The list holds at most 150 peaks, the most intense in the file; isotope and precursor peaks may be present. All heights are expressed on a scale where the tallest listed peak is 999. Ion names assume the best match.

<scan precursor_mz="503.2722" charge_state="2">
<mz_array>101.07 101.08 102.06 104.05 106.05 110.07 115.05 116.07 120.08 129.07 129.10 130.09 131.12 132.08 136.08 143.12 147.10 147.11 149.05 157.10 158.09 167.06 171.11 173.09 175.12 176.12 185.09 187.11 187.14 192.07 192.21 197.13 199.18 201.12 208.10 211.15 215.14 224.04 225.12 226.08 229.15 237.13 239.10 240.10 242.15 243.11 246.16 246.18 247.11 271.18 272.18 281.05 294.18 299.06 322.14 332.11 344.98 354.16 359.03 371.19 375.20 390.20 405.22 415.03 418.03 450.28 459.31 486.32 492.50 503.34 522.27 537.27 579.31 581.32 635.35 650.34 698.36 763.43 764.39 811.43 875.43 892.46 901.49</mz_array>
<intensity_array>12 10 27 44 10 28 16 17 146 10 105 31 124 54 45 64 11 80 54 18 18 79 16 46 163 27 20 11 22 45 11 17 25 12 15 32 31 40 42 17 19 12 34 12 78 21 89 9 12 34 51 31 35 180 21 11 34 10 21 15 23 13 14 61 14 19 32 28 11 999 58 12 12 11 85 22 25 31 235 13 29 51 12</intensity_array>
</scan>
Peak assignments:
  175.12 y_1+ +R
  246.16 y_2+ +A
  375.20 y_3+ +E
  522.27 y_4+ +F
  635.35 y_5+ +L
  764.39 y_6+ +E
  892.46 y_7+ +Q
  242.15 b_2+ +IQ
  371.19 b_3+ +E
  158.09 y_1-NH3+
  875.43 y_7-NH3+
  225.12 b_2-NH3+
  354.16 b_3-NH3+
  101.07 imm. Q
  102.06 imm. E
  120.08 imm. F
  176.12 y_1+ iso1
Peptide: IQELFEAR [99%]
Modifications: none
Formula: C45H72N12O14
Precursor error: +0.7 ppm
Intensity explained: 27%
Protein's organism: Bacillus subtilis
Measured neutral mass: 1004.530 Da
Order not shown by the fragments: none

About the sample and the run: The origin of the sample is Bacillus subtilis subsp. subtilis str. 168. Conditions of this sample: strain: 168. The proteins had been digested by trypsin. The instrument was Q Exactive.